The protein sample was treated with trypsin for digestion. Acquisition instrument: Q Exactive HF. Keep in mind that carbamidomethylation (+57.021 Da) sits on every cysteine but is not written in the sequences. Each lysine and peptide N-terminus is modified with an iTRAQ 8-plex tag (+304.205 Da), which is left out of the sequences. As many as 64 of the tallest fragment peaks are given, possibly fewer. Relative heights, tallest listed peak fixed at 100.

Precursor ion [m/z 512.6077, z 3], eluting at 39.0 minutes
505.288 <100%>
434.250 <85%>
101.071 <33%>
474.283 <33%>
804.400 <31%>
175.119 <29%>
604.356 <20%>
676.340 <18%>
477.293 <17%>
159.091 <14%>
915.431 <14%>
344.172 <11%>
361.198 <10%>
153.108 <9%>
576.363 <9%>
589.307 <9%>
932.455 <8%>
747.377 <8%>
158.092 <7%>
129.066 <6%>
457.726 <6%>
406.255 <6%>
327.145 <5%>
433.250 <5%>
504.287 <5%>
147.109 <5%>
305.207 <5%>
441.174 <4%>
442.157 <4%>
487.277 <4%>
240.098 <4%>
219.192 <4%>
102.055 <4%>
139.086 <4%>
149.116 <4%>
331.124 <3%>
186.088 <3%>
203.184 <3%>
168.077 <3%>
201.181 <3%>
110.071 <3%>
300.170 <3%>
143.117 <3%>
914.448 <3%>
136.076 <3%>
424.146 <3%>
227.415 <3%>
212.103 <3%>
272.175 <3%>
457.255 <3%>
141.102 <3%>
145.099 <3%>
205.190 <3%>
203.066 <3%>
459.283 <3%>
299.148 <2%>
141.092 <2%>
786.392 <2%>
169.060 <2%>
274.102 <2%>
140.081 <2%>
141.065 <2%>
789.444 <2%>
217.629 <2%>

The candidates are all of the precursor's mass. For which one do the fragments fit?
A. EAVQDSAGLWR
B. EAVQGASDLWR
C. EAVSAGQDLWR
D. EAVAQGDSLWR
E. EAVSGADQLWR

B, sequence EAVQGASDLWR. Compare the matched b and y ions: 8 for A, 12 for B, 8 for C, 8 for D and 7 for E.

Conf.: 99%
Identified fragments: imm Q 101.07, imm E 102.06, int GA 129.07, y(1)-NH3 158.09, imm W 159.09, y(1) 175.12, int QG 186.09, int SD 203.07, int LW-CO 272.18, int ASD 274.10, int LW 300.17, int GASD 331.12, y(2)-NH3 344.17, y(2) 361.20, a(1) 406.26, b(1) 434.25, y(3)-NH3 457.26, y(8)-H2O 2+ 457.73, y(3) 474.28, a(2) 477.29, b(2)-H2O 487.28, b(2) 505.29, a(3) 576.36, y(4) 589.31, b(3) 604.36, y(5) 676.34, y(6) 747.38, y(7)-H2O 786.39, b(5) 789.44, y(7) 804.40, y(8)-H2O 914.45, y(8)-NH3 915.43, y(8) 932.46